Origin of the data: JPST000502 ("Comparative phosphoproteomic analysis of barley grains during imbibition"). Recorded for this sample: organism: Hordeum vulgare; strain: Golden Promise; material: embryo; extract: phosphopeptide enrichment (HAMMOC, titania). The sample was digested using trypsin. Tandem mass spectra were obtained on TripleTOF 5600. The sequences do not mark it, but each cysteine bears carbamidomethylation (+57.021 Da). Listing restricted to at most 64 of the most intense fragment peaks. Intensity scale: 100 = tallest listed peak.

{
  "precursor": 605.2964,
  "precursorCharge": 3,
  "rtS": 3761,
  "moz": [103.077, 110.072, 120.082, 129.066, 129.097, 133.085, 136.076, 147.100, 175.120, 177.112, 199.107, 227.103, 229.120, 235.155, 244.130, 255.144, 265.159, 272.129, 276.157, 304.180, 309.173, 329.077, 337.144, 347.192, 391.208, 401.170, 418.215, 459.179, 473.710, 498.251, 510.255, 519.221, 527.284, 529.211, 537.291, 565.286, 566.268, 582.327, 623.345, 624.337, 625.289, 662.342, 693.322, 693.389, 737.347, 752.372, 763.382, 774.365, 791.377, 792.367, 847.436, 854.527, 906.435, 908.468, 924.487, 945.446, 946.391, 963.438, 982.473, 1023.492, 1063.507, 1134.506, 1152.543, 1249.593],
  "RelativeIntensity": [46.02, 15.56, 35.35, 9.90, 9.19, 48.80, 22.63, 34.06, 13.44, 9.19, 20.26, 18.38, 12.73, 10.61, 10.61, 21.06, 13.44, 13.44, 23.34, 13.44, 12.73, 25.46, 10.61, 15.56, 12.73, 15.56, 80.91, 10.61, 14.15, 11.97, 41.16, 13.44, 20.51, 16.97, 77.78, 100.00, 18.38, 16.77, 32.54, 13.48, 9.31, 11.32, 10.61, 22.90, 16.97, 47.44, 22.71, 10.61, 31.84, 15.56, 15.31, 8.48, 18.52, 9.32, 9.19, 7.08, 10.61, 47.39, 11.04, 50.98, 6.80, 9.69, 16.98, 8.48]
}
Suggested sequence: RFNFPEN[+0.9840]GVELYAEK
Estimated probability: 98%
PTMs: deamidation on N7
Molecular formula: C83H120N20O26
Monoisotopic mass: 1812.8683 Da
Precursor error: -0.5 ppm
Cleavages seen: 12 of 14
Precursor neutral mass: 1812.867 Da
Order not shown by the fragments: R1-F2, E14-K15
Marked peaks: 120.082 -> immonium F | 136.076 -> immonium Y | 199.107 -> internal PE-CO | 227.103 -> internal PE | 229.120 -> internal VE | 276.157 -> y2 | 304.180 -> b2 | 347.192 -> y3 | 418.215 -> b3 | 473.710 -> b8-NH3^2 | 510.255 -> y4 | 537.291 -> a4 | 565.286 -> b4 | 623.345 -> y5 | 625.289 -> y11^2 | 662.342 -> b5 | 752.372 -> y6 | 763.382 -> a6 | 774.365 -> b6-NH3 | 791.377 -> b6 | 908.468 -> y8 | 946.391 -> b8-NH3 | 963.438 -> b8 | 1023.492 -> y9 | 1152.543 -> y10 | 1249.593 -> y11